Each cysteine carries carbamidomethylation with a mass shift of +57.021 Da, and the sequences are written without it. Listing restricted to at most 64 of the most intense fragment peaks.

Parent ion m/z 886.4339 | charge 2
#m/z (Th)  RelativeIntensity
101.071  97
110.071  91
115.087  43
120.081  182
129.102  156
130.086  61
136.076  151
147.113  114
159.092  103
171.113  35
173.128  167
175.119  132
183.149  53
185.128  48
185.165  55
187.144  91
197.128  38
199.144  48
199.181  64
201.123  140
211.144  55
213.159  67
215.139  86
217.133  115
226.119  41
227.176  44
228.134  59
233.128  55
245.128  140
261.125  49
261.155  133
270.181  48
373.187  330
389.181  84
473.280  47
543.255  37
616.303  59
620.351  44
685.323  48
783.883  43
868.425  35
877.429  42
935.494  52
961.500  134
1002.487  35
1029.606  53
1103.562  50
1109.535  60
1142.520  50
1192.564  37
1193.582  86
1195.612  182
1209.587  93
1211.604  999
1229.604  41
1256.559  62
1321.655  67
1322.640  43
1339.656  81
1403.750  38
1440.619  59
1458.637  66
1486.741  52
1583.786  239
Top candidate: STPFQP[Oxidation]YSEVFGLQR
Match confidence: more likely than not, 75%
Observed mass: 1770.853 Da
Peak labels: y1 at 175.119 | y4 at 473.280 | y5 at 620.351 | y8 at 935.494 | y10 at 1211.604 | y11 at 1339.656 | y12 at 1486.741 | y13 at 1583.786 | y11-H2O at 1321.655 | y11-NH3 at 1322.640 | y13-NH3(2+) at 783.883 | b5-H2O at 543.255 | prec-H2O(2+) at 877.429 | int(PFQ) at 373.187 | int(FQP[Oxidation]) at 389.181 | imm Q at 101.071 | imm F at 120.081 | imm Y at 136.076

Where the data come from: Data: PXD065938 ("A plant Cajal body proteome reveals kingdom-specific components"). Source organism: Nicotiana benthamiana. Recorded for this sample: material: leaf nuclear fractions and isolated Cajal bodies; extract: fluorescence-activated sorted nuclei and particles, crosslink reversed; method: label-free, Orbitrap Exploris 480, top20 HCD; pooled peak list. The digest was prepared with trypsin. Fragment peaks have been charge-reduced to 1+ wherever their charge could be determined.